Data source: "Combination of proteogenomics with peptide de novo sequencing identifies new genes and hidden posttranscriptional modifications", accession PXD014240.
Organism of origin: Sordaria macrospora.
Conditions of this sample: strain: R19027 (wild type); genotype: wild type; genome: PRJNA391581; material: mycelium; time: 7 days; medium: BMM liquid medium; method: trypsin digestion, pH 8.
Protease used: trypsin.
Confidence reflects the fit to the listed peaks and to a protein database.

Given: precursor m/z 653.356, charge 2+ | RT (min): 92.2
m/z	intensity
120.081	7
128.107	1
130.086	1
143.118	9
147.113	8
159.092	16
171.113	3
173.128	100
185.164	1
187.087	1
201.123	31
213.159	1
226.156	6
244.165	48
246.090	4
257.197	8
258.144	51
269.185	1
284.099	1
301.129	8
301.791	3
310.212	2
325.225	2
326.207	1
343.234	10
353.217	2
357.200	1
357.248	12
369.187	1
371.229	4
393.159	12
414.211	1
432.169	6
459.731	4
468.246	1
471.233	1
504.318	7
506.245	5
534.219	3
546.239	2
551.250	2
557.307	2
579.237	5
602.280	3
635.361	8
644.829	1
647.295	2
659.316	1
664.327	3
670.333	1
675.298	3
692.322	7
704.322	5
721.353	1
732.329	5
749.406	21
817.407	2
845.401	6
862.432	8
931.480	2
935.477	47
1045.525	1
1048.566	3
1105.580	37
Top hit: SLGLWNMFLPK, probability 99%
Modified residues: none
Monoisotopic mass: 1304.6951 Da
Share of listed intensity explained: 85%
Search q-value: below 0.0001
Precursor neutral mass: 1304.697 Da
Residues the ladder does not order: S1-L2
Identified fragments:
147.113,y1
244.165,y2
357.248,y3
504.318,y4
635.361,y5
749.406,y6
935.477,y7
468.246,y7++
1048.566,y8
1105.580,y9
201.123,b2
258.144,b3
371.229,b4
557.307,b5
130.086,y1-NH3
226.156,y2-H2O
459.731,y7-NH3++
353.217,b4-H2O
1045.525,b9-NH3
173.128,a2
343.234,a4
143.118,int LG-CO
171.113,int LG
246.090,int NM
301.129,int WN
393.159,int NMF
414.211,int LWN
432.169,int WNM
471.233,int GLWN
506.245,int NMFL
579.237,int WNMF
120.081,imm F
159.092,imm W